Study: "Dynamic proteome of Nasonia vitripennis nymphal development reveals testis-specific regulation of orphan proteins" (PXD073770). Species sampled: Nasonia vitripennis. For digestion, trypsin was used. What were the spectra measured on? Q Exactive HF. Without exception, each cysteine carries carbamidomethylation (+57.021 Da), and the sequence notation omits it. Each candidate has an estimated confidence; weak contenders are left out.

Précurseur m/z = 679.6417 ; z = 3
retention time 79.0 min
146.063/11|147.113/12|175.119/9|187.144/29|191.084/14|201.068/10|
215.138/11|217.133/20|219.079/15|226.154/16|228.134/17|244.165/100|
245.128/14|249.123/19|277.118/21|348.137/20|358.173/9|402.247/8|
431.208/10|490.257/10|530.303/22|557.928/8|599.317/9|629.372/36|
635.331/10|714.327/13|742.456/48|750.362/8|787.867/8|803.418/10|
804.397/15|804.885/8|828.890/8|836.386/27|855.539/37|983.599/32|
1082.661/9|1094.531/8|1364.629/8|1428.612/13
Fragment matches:
m/z 147.113: y1
m/z 244.165: y2
m/z 635.331: y5
m/z 750.362: y6
m/z 490.257: y8^2
m/z 1094.531: y9
m/z 714.327: y11^2
m/z 787.867: y12^2
m/z 836.386: y13^2
m/z 557.928: y13^3
m/z 219.079: b2
m/z 226.154: y2-H2O
m/z 201.068: b2-H2O
m/z 348.137: b3-H2O
m/z 191.084: a2
m/z 431.208: internal PFW
Candidate peptides:
  MSFPFWM[Oxidation]DTKDYEVPK - 0.99
Modifications: oxidation on M7; Calculated mass: 2035.9060 Da; Precursor error: -1.3 ppm; Share of listed intensity explained: 41%; Bond coverage: 10 of 15; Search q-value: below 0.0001; Protein: Uncharacterized protein (A0A7M7IX93); Protein positions: 249-264; Precursor neutral mass: 2035.903 Da; Order taken from the database: M1-S2, W6-M7, T9-K10, Y12-V14